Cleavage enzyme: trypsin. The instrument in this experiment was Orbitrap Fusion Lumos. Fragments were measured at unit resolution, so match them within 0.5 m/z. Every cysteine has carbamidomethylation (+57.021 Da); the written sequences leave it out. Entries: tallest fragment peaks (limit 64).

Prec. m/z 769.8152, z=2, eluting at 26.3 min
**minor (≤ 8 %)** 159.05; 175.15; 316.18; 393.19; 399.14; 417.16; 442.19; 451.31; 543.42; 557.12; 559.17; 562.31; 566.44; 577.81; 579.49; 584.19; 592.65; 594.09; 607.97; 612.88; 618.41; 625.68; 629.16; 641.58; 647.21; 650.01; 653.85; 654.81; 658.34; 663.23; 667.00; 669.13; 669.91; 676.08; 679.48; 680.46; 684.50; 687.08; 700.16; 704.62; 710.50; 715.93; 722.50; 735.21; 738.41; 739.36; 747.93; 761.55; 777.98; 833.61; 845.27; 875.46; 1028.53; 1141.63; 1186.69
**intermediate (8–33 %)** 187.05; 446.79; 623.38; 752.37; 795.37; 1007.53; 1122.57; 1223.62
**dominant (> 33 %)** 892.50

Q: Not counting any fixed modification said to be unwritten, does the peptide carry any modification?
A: None.

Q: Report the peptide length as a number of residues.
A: A total of 14 residues.

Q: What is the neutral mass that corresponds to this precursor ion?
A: Take the m/z, subtract 1.00728, multiply what remains by 2, and you get 1537.616 Da.

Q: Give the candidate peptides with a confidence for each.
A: DAETDDPGDGDLYR
Reliability: almost certain, 99%

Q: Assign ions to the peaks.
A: 175.15 (y_1+); 451.31 (y_3+); 566.44 (y_4+); 623.38 (y_5+); 738.41 (y_6+); 795.37 (y_7+); 892.50 (y_8+); 446.79 (y_8++); 1007.53 (y_9+); 1122.57 (y_10+); 1223.62 (y_11+); 187.05 (b_2+); 316.18 (b_3+); 417.16 (b_4+); 647.21 (b_6+); 875.46 (y_8-NH3+); 399.14 (b_4-H2O+); 159.05 (a_2+); 739.36 (y_6+ isotope)